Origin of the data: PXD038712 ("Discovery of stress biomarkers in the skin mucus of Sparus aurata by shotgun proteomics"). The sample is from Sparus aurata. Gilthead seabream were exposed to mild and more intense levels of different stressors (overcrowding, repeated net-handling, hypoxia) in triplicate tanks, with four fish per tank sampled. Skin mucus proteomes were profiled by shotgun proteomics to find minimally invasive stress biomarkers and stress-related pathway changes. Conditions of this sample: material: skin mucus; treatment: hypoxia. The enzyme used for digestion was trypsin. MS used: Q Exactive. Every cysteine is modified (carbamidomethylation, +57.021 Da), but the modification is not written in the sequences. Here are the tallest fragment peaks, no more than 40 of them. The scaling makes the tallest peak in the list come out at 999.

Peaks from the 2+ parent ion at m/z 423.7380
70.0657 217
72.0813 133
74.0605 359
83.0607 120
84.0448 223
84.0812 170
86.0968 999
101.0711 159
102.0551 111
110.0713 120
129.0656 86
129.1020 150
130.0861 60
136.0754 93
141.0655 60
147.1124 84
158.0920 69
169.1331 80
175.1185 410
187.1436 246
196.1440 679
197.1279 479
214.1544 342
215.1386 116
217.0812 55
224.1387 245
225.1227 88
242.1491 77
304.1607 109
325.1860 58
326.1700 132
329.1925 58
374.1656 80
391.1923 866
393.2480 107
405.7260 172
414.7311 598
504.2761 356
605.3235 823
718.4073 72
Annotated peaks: y1 175.1185, y2 304.1607, y3 391.1923, y4 504.2761, y5 605.3235, y6 718.4073, b2 242.1491, y1-NH3 158.0920, y3-NH3 374.1656, b2-H2O 224.1387, b2-NH3 225.1227, b3-H2O 325.1860, b3-NH3 326.1700, a1 101.0711, a2 214.1544, prec-H2O^2 414.7311, internal-LT-CO 187.1436, internal-LT-H2O 197.1279, internal-LT 215.1386, internal-SE 217.0812, immonium T 74.0605, immonium E-H2O 84.0448, immonium L/I 86.0968, immonium E 102.0551
Match: QLTLSER (confidence 45%) or LQTLSER (confidence 25%) or other (confidence 30%)
Two adjacent residues could be the other way round.
Measured neutral mass: 845.461 Da